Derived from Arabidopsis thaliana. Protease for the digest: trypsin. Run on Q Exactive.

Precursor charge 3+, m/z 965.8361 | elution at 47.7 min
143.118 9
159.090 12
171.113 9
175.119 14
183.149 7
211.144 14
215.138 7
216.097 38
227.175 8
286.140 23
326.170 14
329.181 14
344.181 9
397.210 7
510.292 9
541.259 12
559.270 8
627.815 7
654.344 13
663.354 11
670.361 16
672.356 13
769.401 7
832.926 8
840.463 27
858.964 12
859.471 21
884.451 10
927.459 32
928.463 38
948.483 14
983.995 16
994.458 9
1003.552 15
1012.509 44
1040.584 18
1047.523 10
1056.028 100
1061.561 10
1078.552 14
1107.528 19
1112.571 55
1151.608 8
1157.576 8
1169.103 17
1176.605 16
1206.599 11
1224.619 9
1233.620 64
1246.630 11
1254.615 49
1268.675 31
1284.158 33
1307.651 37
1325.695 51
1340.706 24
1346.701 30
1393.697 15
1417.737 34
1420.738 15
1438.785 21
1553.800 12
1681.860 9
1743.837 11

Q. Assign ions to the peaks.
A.
143.118  GL-CO internal
171.113  GL internal
175.119  y(1)
215.138  LT internal
216.097  b(2)
227.175  LI internal
286.140  LGD internal
326.170  LTE-H2O internal
329.181  b(3)
344.181  LTE internal
541.259  b(5)-H2O
559.270  b(5)
654.344  b(6)-H2O
663.354  y(13)^2
670.361  y(6)
672.356  b(6)
832.926  y(16)-NH3^2
840.463  y(8)
927.459  y(18)^2
983.995  y(19)^2
1012.509  y(20)^2
1040.584  y(10)
1047.523  y(21)-NH3^2
1056.028  y(21)^2
1112.571  y(22)^2
1169.103  y(23)^2
1224.619  y(24)-H2O^2
1233.620  y(24)^2
1268.675  y(12)
1284.158  y(25)^2
1325.695  y(13)
1340.706  y(26)^2
1438.785  y(14)
1553.800  y(15)
1681.860  y(16)

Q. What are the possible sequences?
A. SQLTELISGLGDQDLGPMSLGLSHSLAR
Assignment confidence: very high, 99%

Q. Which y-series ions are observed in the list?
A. y1, y6, y8, y10, y12, y13, y14, y15, y16, y18, y19, y20, y21, y22, y23, y24, y25 and y26.